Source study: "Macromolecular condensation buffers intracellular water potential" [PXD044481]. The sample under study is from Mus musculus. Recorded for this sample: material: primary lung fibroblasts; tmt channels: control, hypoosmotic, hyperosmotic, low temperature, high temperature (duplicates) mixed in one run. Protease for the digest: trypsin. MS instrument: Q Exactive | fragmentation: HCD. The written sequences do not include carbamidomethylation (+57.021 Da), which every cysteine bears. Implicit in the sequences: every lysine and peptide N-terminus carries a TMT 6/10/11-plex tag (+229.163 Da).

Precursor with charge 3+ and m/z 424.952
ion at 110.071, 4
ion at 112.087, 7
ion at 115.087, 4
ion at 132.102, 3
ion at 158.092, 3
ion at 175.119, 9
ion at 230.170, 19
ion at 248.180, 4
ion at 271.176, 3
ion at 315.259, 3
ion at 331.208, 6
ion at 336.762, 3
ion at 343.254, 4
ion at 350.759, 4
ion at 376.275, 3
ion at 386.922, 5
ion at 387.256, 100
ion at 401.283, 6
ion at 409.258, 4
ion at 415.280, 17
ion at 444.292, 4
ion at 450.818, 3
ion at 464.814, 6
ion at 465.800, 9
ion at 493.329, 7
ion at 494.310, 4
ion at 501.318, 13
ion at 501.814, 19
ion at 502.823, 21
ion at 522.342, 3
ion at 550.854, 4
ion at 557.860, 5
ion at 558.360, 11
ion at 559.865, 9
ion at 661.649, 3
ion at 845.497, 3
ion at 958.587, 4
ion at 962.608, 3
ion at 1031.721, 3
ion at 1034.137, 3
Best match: LKEVGRI
Confidence: probable, 95%
Mods: only the fixed ones
Formula: C52[13C]8H107N13[15N]2O14
Matched intensity: 25%
Bonds covered: 6 of 6
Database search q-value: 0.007
Annotated peaks:
132.10  y1
444.29  y4
465.80  y6^2+
343.25  b1
350.76  b2^2+
415.28  b3^2+
464.81  b4^2+
493.33  b5^2+
271.18  y2-NH3
315.26  a1
112.09  imm R-NH3
230.17  intact tag